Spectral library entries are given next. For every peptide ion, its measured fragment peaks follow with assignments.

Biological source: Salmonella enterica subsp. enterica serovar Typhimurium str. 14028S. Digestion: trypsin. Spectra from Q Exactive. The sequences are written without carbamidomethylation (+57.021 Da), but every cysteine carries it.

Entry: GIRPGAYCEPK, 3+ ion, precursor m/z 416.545
96.838 15
110.072 16
115.087 10
129.103 57 y1-H2O
130.087 14 y1-NH3
136.076 98 imm Y
143.118 48 a2
147.113 32 y1
169.134 12
171.113 8 b2
173.128 7
176.337 8
184.709 7
187.145 45
215.140 13
226.154 14 y2-H2O
230.151 10
232.204 7
236.013 12
241.147 9 b5++
244.166 65 y2
262.668 12
302.887 8
310.189 13 b3-NH3
324.690 13
327.213 17 b3
344.198 23
345.979 13
355.198 12 y3-H2O
359.204 21
392.925 8
405.223 10
459.263 13
481.290 33 b5
482.309 30
524.330 42 a6
533.239 82 y4
552.327 100 b6
616.403 15
617.408 32
648.370 22
687.373 12
696.296 28 y5
697.314 13
824.367 15 y7
834.349 20
1077.510 98 y9
How sure: 99%

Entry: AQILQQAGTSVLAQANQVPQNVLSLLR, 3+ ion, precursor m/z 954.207
200.103 7 b2
243.109 2 int. NQ
288.203 1 y2
313.187 8 b3
314.146 2 int. QAN
340.162 1 int. PQN
401.288 1 y3
426.272 3 b4
439.232 2 int. NQVP
488.321 3 y4
513.241 1
554.331 3 b5
601.406 3 y5
682.387 3 b6
700.476 1 y6
728.394 1
736.402 1 b7-NH3
753.427 4 b7
814.514 4 y7
894.474 1 b9-NH3
911.495 3 b9
942.578 1 y8
962.498 1
970.503 2
980.517 2 b10-H2O
1022.606 2 y9-NH3
1023.587 1
1039.627 100 y9
1069.573 1
1079.588 7 b11-H2O
1097.597 2 b11
1138.694 14 y10
1148.671 1
1169.604 1
1192.663 2 b12-H2O
1210.681 4 b12
1266.754 4 y11
1281.689 2
1363.765 2 y12-NH3
1380.794 9 y12
1434.805 1 y13-NH3
1451.837 3 y13
1452.822 2 a15
1480.812 2 b15
1579.898 2 y14
1650.929 2 y15
How sure: 99%